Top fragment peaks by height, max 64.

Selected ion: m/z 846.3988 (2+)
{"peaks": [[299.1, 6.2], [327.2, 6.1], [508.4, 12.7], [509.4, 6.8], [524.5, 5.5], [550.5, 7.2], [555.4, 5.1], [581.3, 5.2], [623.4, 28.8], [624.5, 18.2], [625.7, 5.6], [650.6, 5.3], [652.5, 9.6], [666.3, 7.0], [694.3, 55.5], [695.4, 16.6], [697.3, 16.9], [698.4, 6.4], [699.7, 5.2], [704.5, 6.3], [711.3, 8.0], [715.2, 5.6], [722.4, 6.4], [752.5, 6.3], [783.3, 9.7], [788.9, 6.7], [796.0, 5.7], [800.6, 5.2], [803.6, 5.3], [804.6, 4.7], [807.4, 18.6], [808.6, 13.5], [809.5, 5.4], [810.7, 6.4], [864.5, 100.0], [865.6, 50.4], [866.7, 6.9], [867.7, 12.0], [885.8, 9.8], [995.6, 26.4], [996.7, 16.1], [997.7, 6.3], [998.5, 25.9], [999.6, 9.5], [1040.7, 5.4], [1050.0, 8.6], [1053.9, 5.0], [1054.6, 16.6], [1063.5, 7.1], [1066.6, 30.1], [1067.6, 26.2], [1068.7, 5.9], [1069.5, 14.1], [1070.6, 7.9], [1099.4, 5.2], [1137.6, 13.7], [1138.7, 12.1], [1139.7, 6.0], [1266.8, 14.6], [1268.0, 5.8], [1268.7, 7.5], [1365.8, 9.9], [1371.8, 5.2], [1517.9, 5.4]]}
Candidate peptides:
- YYVEAAMGLADWFR - 99%
Intensity explained: 63%
Bonds covered: 11 of 13
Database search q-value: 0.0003
Residues the ladder does not order: W12-F13
Explained peaks: 508.4 (y_3), 623.4 (y_4), 694.3 (y_5), 807.4 (y_6), 864.5 (y_7), 995.6 (y_8), 1066.6 (y_9), 1137.6 (y_10), 1266.8 (y_11), 1365.8 (y_12), 327.2 (b_2), 555.4 (b_4), 697.3 (b_6), 998.5 (b_9), 1069.5 (b_10), 1517.9 (b_13), 299.1 (a_2), 695.4 (y_5 M+1), 698.4 (b_6 M+1), 865.6 (y_7 M+1), 996.7 (y_8 M+1), 999.6 (b_9 M+1), 1070.6 (b_10 M+1), 1138.7 (y_10 M+1), 1268.0 (y_11 M+1)

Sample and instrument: Organisms in this study: Triticum aestivum and [Pennisetum] glaucum subsp. monodii. Experimental condition: extract: total protein, SDS-PAGE pre-fractionated, in-gel tryptic digest. The proteins underwent trypsin digestion. The instrument was LTQ Orbitrap Elite, and the fragmentation method was CID. Fragment masses are of low resolution, good to about 0.5 m/z.